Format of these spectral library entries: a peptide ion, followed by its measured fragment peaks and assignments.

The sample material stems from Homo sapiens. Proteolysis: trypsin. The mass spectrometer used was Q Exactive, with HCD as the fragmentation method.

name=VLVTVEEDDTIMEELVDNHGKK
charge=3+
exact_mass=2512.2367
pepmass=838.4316
M/Z & intensity & Annotation \\
173.131 & 253 & internal-VT-CO \\
175.122 & 100 &  \\
183.116 & 89 & internal-VT-H2O \\
185.167 & 821 & a2+ \\
201.125 & 276 & internal-VT \\
211.932 & 87 &  \\
213.162 & 999 & b2+ \\
229.124 & 102 &  \\
312.233 & 122 & b3+ \\
313.136 & 95 &  \\
331.147 & 91 &  \\
395.267 & 200 & b4-H2O+ \\
583.338 & 247 & y5+ \\
642.807 & 122 &  \\
698.365 & 273 & y6+ \\
726.357 & 217 &  \\
797.441 & 196 & y7+ \\
798.410 & 87 &  \\
803.398 & 92 &  \\
814.911 & 100 & y14++ \\
815.385 & 97 &  \\
821.380 & 132 &  \\
822.407 & 104 &  \\
829.400 & 136 &  \\
872.413 & 131 & y15++ \\
879.537 & 124 &  \\
893.452 & 98 &  \\
910.507 & 179 & y8+ \\
911.987 & 182 &  \\
912.463 & 194 &  \\
928.426 & 87 & y16-NH3++ \\
936.932 & 180 & y16++ \\
968.519 & 104 &  \\
984.453 & 84 &  \\
992.489 & 166 &  \\
992.970 & 113 &  \\
997.030 & 143 &  \\
1001.459 & 349 & y17++ \\
1004.519 & 88 &  \\
1021.554 & 283 & y9-H2O+ \\
1022.536 & 148 & y9-NH3+ \\
1039.571 & 198 & y9+ \\
1040.536 & 135 &  \\
1042.513 & 98 &  \\
1043.506 & 190 &  \\
1044.496 & 104 &  \\
1050.988 & 212 & y18++ \\
1077.539 & 130 &  \\
1092.490 & 111 & y19-H2O++ \\
1101.517 & 456 & b10+ \\
1142.563 & 98 & y20-NH3++ \\
1151.052 & 188 & y20++ \\
1151.554 & 340 & y10-NH3+ \\
1168.617 & 266 & y10+ \\
1169.582 & 145 &  \\
1175.563 & 92 & b21-NH3++ \\
1214.648 & 136 &  \\
1232.605 & 169 &  \\
1233.580 & 111 &  \\
1282.607 & 97 & y11-NH3+ \\
1284.587 & 145 &  \\
1299.648 & 505 & y11+ \\
1412.706 & 136 & y12+ \\
1513.769 & 109 & y13+ \\
Chance of being right: 0.99

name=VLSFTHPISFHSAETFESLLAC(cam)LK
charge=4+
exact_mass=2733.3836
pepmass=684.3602
M/Z & intensity & Annotation \\
201.126 & 144 & internal-LS \\
213.162 & 274 & b2+ \\
215.141 & 127 &  \\
227.104 & 159 &  \\
260.199 & 158 & y2+ \\
345.161 & 172 & internal-LAC(cam) \\
355.073 & 115 &  \\
359.032 & 124 &  \\
420.232 & 289 & y3+ \\
429.093 & 161 &  \\
473.224 & 171 &  \\
491.270 & 830 & y4+ \\
571.280 & 121 &  \\
604.356 & 999 & y5+ \\
628.839 & 116 &  \\
657.360 & 104 &  \\
667.356 & 111 & b6-H2O+ \\
668.351 & 104 & b12-H2O++ \\
671.319 & 130 &  \\
677.357 & 106 & b12++ \\
712.852 & 168 &  \\
713.344 & 152 &  \\
717.431 & 210 & y6+ \\
721.834 & 98 &  \\
722.346 & 111 &  \\
731.410 & 106 &  \\
768.415 & 124 &  \\
777.399 & 300 & b14++ \\
777.889 & 227 &  \\
786.402 & 108 &  \\
788.421 & 104 &  \\
804.471 & 524 & y7+ \\
806.442 & 113 &  \\
818.921 & 385 & b15-H2O++ \\
827.933 & 280 & b15++ \\
828.423 & 241 &  \\
828.914 & 105 &  \\
841.417 & 106 & y22+++ \\
859.889 & 108 &  \\
878.447 & 103 &  \\
892.483 & 147 &  \\
892.933 & 115 &  \\
894.456 & 155 &  \\
894.907 & 117 &  \\
895.404 & 221 &  \\
901.435 & 133 & b16++ \\
903.436 & 113 &  \\
914.512 & 116 &  \\
915.513 & 116 & y8-H2O+ \\
933.528 & 230 & y8+ \\
934.510 & 109 &  \\
965.971 & 222 & b17++ \\
982.516 & 98 &  \\
984.570 & 100 &  \\
1000.477 & 317 & b18-H2O++ \\
1009.486 & 130 & b18++ \\
1009.986 & 190 & b18++ 13C \\
1016.512 & 117 & y18-H2O++ \\
1025.514 & 164 & y18++ \\
1026.018 & 271 & y18++ 13C \\
1058.456 & 168 &  \\
1080.580 & 134 & y9+ \\
1181.603 & 106 & y10+ \\
1187.498 & 102 &  \\
Chance of being right: 0.99

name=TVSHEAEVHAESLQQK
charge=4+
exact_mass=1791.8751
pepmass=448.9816
M/Z & intensity & Annotation \\
128.108 & 78 &  \\
129.104 & 453 & y1-H2O+ \\
130.087 & 155 & y1-NH3+ \\
136.078 & 85 &  \\
147.114 & 211 & y1+ \\
155.120 & 99 &  \\
169.135 & 131 &  \\
173.130 & 999 & a2+ \\
176.109 & 175 &  \\
197.103 & 53 &  \\
201.127 & 145 & b2+ \\
204.137 & 90 &  \\
208.074 & 64 &  \\
221.132 & 154 &  \\
225.101 & 390 &  \\
237.140 & 55 &  \\
240.137 & 74 &  \\
257.168 & 61 &  \\
258.150 & 126 & y2-NH3+ \\
267.114 & 71 &  \\
275.177 & 73 & y2+ \\
291.171 & 101 &  \\
296.114 & 78 &  \\
354.147 & 105 & internal-SHE \\
385.227 & 64 & y3-H2O+ \\
386.212 & 84 & y3-NH3+ \\
388.223 & 371 &  \\
395.679 & 151 &  \\
396.189 & 61 &  \\
470.754 & 148 & y8++ \\
471.243 & 99 &  \\
495.730 & 117 & b9++ \\
502.587 & 182 & y13+++ \\
520.281 & 123 & y9++ \\
525.603 & 51 &  \\
525.933 & 79 &  \\
526.258 & 99 &  \\
530.236 & 64 &  \\
531.600 & 418 & y14+++ \\
531.926 & 259 &  \\
532.273 & 98 &  \\
539.239 & 150 &  \\
554.229 & 113 &  \\
564.628 & 89 & y15+++ \\
584.350 & 53 &  \\
586.772 & 74 & b11-H2O++ \\
595.781 & 54 & b11++ \\
603.361 & 118 & y5+ \\
612.287 & 75 &  \\
620.327 & 106 & y11++ \\
621.290 & 51 &  \\
630.299 & 72 & b12-H2O++ \\
639.303 & 71 & b12++ \\
653.286 & 155 &  \\
675.842 & 83 & y12-H2O++ \\
676.345 & 92 & y12-NH3++ \\
684.856 & 194 & y12++ \\
685.346 & 122 &  \\
710.311 & 56 &  \\
732.405 & 144 & y6+ \\
754.367 & 63 &  \\
803.441 & 271 & y7+ \\
804.422 & 91 &  \\
940.491 & 75 & y8+ \\
Chance of being right: 0.99